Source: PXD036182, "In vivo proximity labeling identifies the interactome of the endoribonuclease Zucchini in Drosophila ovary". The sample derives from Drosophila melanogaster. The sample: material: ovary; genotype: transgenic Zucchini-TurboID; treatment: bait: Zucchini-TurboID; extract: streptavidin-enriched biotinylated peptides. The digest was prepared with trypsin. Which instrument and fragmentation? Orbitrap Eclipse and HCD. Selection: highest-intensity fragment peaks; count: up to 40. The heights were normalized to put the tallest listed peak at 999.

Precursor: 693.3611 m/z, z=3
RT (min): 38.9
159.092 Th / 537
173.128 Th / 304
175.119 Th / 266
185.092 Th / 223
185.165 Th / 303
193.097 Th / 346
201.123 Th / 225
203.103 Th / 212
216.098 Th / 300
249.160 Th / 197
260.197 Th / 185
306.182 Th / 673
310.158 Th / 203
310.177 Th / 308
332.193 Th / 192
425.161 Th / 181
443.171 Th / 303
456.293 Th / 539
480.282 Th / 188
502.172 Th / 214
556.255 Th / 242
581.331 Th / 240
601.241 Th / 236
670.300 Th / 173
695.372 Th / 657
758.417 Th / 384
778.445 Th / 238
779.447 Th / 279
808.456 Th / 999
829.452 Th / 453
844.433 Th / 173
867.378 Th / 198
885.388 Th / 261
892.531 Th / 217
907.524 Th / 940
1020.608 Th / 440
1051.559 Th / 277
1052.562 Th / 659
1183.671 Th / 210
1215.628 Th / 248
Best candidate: TTTSTTNTSYIVLNTGYLK
Match confidence: 0.99
Mods: none
Molecular formula: C91H148N22O33
Theoretical neutral mass: 2077.0579 Da
Explained intensity: 32%
Cleavages seen: 9 of 18
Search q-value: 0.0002
From protein: LD04844p (Dmel\CG1572, Q9VYX8)
Position in protein: 10-28
Species: Drosophila melanogaster
Precursor neutral mass: 2077.061 Da
Residues whose order the peaks leave open: T3-S9, G16-Y17, L18-K19
Explained peaks:
159.092 Th / 537 <unknown>
173.128 Th / 304 <unknown>
175.119 Th / 266 <unknown>
185.092 Th / 223 <b2-H2O+>
185.165 Th / 303 <unknown>
193.097 Th / 346 <unknown>
201.123 Th / 225 <unknown>
203.103 Th / 212 <b2+>
216.098 Th / 300 <unknown>
249.160 Th / 197 <unknown>
260.197 Th / 185 <y2+>
306.182 Th / 673 <unknown>
310.158 Th / 203 <unknown>
310.177 Th / 308 <unknown>
332.193 Th / 192 <unknown>
425.161 Th / 181 <unknown>
443.171 Th / 303 <unknown>
456.293 Th / 539 <unknown>
480.282 Th / 188 <y4+>
502.172 Th / 214 <unknown>
556.255 Th / 242 <unknown>
581.331 Th / 240 <y5+>
601.241 Th / 236 <unknown>
670.300 Th / 173 <unknown>
695.372 Th / 657 <y6+>
758.417 Th / 384 <unknown>
778.445 Th / 238 <unknown>
779.447 Th / 279 <unknown>
808.456 Th / 999 <y7+>
829.452 Th / 453 <unknown>
844.433 Th / 173 <unknown>
867.378 Th / 198 <unknown>
885.388 Th / 261 <unknown>
892.531 Th / 217 <unknown>
907.524 Th / 940 <y8+>
1020.608 Th / 440 <y9+>
1051.559 Th / 277 <unknown>
1052.562 Th / 659 <unknown>
1183.671 Th / 210 <y10+>
1215.628 Th / 248 <unknown>